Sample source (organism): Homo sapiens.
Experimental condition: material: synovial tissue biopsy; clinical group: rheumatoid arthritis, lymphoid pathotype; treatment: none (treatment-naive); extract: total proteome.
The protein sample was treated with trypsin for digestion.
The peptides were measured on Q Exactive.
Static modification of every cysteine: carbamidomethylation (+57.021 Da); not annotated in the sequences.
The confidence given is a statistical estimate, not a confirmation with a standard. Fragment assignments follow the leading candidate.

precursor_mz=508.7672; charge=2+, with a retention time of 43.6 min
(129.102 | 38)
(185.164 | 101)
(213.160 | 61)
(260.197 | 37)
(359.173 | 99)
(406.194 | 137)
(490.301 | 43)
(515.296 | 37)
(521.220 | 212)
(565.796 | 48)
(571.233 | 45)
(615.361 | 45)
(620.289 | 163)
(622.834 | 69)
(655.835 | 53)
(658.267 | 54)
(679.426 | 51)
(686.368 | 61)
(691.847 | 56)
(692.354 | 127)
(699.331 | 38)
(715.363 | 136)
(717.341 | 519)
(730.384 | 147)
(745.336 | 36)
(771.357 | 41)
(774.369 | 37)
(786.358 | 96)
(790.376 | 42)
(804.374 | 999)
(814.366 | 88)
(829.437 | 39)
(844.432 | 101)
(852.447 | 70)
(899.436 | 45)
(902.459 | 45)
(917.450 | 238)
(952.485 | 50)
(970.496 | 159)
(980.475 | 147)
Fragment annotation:
y4: 406.194
y5: 521.220
y6: 620.289
y7: 717.341
y7++: 359.173
y8: 804.374
y9: 917.450
b2: 213.160
y1-H2O: 129.102
y7-H2O: 699.331
y8-H2O: 786.358
a2: 185.164
int(PVDSGN(+0.98)): 571.233
Matches:
1. VLSPVDSGN(+0.98)K (95%)
Modified residues: deamidation on N9; Molecular formula: C43H73N11O17; Calculated mass: 1015.5186 Da; Matched intensity: 60%; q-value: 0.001; Protein: Spectrin beta chain, erythrocytic (SPTB, P11277); Protein positions: 1224-1233; Species: Homo sapiens; Observed mass: 1015.520 Da; Residues whose order the peaks leave open: S7-K10